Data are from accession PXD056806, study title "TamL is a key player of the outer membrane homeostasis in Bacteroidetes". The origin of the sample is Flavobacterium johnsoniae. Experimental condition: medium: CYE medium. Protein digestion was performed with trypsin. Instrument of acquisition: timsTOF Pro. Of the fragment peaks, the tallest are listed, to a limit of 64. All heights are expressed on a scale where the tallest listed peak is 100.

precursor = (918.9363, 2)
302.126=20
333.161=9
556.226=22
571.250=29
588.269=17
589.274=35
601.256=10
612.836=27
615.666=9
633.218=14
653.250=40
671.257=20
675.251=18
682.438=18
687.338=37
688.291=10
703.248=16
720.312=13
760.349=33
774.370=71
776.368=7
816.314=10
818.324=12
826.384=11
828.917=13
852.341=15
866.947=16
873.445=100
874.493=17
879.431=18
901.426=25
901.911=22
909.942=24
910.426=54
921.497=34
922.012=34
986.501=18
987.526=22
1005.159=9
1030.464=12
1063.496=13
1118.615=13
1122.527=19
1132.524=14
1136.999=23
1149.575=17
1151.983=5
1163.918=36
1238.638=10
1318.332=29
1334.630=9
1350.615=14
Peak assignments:
588.269: y5
687.338: y6 +V
774.370: y7 +S
873.445: y8 +V
1149.575: y10 +YL
601.256: b4
688.291: b5 +S
1063.496: b8 +YLV
571.250: y5-NH3
760.349: y13-NH3²⁺
671.257: b5-NH3
1132.524: b9-H2O
909.942: prec-H2O²⁺
910.426: prec-NH3²⁺
Possible sequences:
1. WNWNSYLVSVSDNPR (90%)
Elemental formula: C83H117N23O25 | Calculated mass: 1835.8591 Da | Mass error: -0.6 ppm | Matched intensity: 39% | Bonds covered: 6 of 14 | From protein: Outer membrane receptor proteins, mostly Fe transport (SAMN05444388_101690, A0A1M5H4G5) | Residues: 509-523 | Species: Flavobacterium johnsoniae | Measured neutral mass: 1835.858 Da | Termini: one end was not made by the enzyme | Residues whose order the peaks leave open: W1-N4, Y6-L7, S11-R15